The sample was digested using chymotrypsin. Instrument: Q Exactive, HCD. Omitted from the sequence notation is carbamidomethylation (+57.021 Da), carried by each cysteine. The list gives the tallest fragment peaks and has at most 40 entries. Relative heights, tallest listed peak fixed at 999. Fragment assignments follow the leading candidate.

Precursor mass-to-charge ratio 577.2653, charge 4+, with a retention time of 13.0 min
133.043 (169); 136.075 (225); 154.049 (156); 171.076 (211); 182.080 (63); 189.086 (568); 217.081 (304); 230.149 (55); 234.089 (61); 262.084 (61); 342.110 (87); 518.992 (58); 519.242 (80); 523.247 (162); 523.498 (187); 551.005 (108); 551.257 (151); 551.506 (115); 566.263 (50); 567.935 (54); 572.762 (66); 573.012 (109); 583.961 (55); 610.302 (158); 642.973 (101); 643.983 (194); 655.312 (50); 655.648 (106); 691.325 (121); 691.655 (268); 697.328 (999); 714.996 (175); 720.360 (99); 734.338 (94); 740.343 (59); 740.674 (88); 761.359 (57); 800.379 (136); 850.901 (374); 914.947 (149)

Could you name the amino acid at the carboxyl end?
Tyrosine (Y).

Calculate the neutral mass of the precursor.
M = (m/z − 1.00728) × 4 = 2305.032 Da.

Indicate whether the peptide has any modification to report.
Modifications to report: none.

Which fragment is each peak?
y1 (182.080), y2 (342.110), y12 2+ (720.360), y13 2+ (800.379), y14 2+ (850.901), y15 2+ (914.947), y15 3+ (610.302), y16 3+ (643.983), y17 3+ (697.328), y17 4+ (523.247), y18 3+ (740.343), b2 (217.081), b17 3+ (655.648), a2 (189.086), precursor-H2O 4+ (572.762), precursor-NH3 4+ (573.012), internal TK (230.149), internal CT-CO (234.089), internal CT (262.084), imm(C(cam)) (133.043), imm(Y) (136.075), y17 4+ M+1 (523.498), y18 3+ M+1 (740.674)

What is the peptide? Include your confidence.
SECTKTCGVGVRMRDVKCY - 99%